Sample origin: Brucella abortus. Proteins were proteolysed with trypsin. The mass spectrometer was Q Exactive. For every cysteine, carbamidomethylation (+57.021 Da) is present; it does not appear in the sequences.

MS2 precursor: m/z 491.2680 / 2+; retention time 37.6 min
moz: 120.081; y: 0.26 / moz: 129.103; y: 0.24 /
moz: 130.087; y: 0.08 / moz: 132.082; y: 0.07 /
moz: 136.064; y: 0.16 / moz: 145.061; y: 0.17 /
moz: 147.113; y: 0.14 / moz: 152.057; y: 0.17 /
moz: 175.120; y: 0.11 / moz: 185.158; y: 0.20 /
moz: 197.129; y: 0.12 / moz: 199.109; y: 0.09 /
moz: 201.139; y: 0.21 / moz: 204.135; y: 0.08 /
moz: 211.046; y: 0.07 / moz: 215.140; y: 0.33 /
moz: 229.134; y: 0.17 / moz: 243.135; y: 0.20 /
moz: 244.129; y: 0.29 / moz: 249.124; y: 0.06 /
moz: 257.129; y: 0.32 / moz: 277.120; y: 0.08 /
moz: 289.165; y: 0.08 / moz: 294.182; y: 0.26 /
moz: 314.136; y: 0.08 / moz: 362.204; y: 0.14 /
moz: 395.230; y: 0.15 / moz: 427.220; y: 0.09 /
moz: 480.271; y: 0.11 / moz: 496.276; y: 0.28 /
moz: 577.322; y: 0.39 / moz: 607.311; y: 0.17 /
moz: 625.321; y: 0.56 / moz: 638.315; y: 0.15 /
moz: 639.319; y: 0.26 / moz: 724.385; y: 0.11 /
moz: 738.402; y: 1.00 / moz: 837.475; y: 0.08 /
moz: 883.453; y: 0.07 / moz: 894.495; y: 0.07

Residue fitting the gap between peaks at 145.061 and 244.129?
The gap comes to 99.068. The residue that fits is valine (V), residue mass 99.068.

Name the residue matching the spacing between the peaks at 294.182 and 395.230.
The residue matching the gap of 101.048 is threonine (T), residue mass 101.048.

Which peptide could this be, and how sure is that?
SGVIETTFK
P(correct): 0.99

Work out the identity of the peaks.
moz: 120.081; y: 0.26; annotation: immonium F / moz: 129.103; y: 0.24; annotation: y1-H2O /
moz: 130.087; y: 0.08; annotation: y1-NH3 / moz: 132.082; y: 0.07; annotation: ? /
moz: 136.064; y: 0.16; annotation: ? / moz: 145.061; y: 0.17; annotation: b2 /
moz: 147.113; y: 0.14; annotation: y1 / moz: 152.057; y: 0.17; annotation: ? /
moz: 175.120; y: 0.11; annotation: ? / moz: 185.158; y: 0.20; annotation: ? /
moz: 197.129; y: 0.12; annotation: ? / moz: 199.109; y: 0.09; annotation: ? /
moz: 201.139; y: 0.21; annotation: ? / moz: 204.135; y: 0.08; annotation: ? /
moz: 211.046; y: 0.07; annotation: ? / moz: 215.140; y: 0.33; annotation: internal IE-CO /
moz: 229.134; y: 0.17; annotation: ? / moz: 243.135; y: 0.20; annotation: internal IE /
moz: 244.129; y: 0.29; annotation: b3 / moz: 249.124; y: 0.06; annotation: internal TF /
moz: 257.129; y: 0.32; annotation: ? / moz: 277.120; y: 0.08; annotation: ? /
moz: 289.165; y: 0.08; annotation: ? / moz: 294.182; y: 0.26; annotation: y2 /
moz: 314.136; y: 0.08; annotation: ? / moz: 362.204; y: 0.14; annotation: ? /
moz: 395.230; y: 0.15; annotation: y3 / moz: 427.220; y: 0.09; annotation: ? /
moz: 480.271; y: 0.11; annotation: ? / moz: 496.276; y: 0.28; annotation: y4 /
moz: 577.322; y: 0.39; annotation: ? / moz: 607.311; y: 0.17; annotation: y5-H2O /
moz: 625.321; y: 0.56; annotation: y5 / moz: 638.315; y: 0.15; annotation: ? /
moz: 639.319; y: 0.26; annotation: ? / moz: 724.385; y: 0.11; annotation: ? /
moz: 738.402; y: 1.00; annotation: y6 / moz: 837.475; y: 0.08; annotation: y7 /
moz: 883.453; y: 0.07; annotation: ? / moz: 894.495; y: 0.07; annotation: y8

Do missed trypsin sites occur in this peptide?
It has none.

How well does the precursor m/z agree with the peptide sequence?
Using the theoretical m/z of 491.2662, one obtains an error of +3.6 ppm.

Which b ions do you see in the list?
b2 and b3.

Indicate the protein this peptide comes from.
Ketol-acid reductoisomerase (NADP(+)) (ilvC, Q57CC7), residues 177 to 185.